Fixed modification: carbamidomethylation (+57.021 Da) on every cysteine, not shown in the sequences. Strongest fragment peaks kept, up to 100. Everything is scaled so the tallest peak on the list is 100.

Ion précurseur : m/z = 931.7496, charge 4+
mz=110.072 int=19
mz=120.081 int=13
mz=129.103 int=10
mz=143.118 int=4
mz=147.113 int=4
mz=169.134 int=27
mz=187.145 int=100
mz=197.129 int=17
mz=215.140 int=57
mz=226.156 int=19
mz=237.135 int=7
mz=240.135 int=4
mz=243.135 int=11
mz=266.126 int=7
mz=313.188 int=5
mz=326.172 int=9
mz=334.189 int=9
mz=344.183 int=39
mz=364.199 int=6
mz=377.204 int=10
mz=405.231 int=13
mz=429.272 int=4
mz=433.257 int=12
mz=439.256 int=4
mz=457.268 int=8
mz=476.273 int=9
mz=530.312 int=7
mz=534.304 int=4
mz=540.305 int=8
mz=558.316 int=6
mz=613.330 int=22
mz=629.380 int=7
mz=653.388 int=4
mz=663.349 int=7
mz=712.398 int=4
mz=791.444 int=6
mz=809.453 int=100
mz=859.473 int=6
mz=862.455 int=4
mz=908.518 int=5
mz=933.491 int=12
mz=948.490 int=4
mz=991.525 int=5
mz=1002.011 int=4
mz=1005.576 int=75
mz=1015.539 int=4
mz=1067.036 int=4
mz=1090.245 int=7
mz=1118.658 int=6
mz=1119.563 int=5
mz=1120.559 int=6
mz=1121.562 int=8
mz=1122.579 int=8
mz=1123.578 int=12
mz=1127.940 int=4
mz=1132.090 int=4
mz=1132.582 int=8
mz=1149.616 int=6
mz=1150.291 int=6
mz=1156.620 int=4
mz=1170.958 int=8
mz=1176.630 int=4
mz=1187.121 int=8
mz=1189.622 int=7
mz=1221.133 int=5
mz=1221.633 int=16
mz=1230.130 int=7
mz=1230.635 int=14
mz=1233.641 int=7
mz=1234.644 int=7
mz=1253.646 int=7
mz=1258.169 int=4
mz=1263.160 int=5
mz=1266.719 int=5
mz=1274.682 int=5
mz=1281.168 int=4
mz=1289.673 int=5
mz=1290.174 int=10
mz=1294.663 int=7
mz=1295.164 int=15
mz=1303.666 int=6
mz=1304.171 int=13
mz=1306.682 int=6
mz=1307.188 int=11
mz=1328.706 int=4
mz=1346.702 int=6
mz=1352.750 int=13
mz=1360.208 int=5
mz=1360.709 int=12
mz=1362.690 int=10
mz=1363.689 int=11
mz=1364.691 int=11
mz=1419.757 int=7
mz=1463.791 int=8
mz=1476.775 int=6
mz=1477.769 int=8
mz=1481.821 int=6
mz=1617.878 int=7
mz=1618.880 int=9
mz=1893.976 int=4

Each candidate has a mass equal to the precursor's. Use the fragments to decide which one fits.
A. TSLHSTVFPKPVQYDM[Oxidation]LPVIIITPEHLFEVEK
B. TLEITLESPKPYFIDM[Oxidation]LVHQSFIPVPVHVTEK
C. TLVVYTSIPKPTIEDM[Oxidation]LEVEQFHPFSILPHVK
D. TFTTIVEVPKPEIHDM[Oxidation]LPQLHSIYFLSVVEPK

B (TLEITLESPKPYFIDM[Oxidation]LVHQSFIPVPVHVTEK). b and y ions matched in the spectrum: 4 for A, 24 for B, 3 for C and 2 for D.

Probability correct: 0.99
Fragment annotation: 110.07: imm(H) | 120.08: imm(F) | 129.10: y1-H2O | 147.11: y1 | 187.15: a2 | 197.13: b2-H2O | 215.14: b2 | 226.16: int(PK) | 237.14: int(VH) | 243.14: int(LE) | 266.13: int(HQ) | 313.19: int(SPK) | 326.17: b3-H2O | 334.19: int(PVH) | 344.18: b3 | 377.20: y3 | 405.23: y7^2 | 429.27: a4 | 433.26: int(VPVH) | 439.26: b4-H2O | 457.27: b4 | 476.27: y4 | 530.31: a5 | 534.30: int(PVHVT) | 540.31: b5-H2O | 558.32: b5 | 613.33: y5 | 629.38: int(PVPVHV) | 653.39: b6-H2O | 663.35: int(PVHVTE) | 712.40: y6 | 791.44: y7-H2O | 809.45: y7 | 908.52: y8 | 1005.58: y9 | 1118.66: y10 | 1122.58: b19^2 | 1150.29: b30^3 | 1176.63: y20^2 | 1221.13: b21-H2O^2 | 1221.63: b21-NH3^2 | 1230.13: b21^2 | 1230.64: b21^2 13C | 1258.17: y21^2 | 1274.68: y22-CH4SO^2 | 1294.66: b22-H2O^2 | 1295.16: b22-NH3^2 | 1303.67: b22^2 | 1304.17: b22^2 13C | 1306.68: y22^2 | 1307.19: y22^2 13C | 1352.75: y12 | 1360.21: b23^2 | 1360.71: b23^2 13C | 1463.79: y13-NH3 | 1617.88: y14 | 1618.88: y14 13C